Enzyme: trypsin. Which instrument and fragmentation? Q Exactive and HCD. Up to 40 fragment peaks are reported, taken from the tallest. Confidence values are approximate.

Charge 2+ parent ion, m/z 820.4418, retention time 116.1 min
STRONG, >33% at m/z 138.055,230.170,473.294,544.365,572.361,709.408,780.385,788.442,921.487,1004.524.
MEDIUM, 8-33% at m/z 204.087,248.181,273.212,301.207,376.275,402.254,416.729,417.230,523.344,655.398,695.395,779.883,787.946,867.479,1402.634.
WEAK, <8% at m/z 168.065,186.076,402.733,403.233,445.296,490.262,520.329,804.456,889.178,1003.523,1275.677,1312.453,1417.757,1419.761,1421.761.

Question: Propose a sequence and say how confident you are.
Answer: (+229.16)-ATAVM(+15.99)PDGQ(+0.98)FK(+229.16) [98%]

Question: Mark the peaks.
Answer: 376.275 y1, 523.344 y2, 709.408 y4, 921.487 y6, 301.207 b1, 402.254 b2, 473.294 b3, 572.361 b4, 1004.524 y7-CH4SO, 1275.677 y10-CH4SO, 655.398 b5-CH4SO, 867.479 b7-CH4SO, 273.212 a1, 445.296 a3, 544.365 a4, 788.442 parent-CH4SO²⁺, 230.170 tag ion

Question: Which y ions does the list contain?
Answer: y1, y2, y4 and y6.

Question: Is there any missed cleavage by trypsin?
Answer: Zero.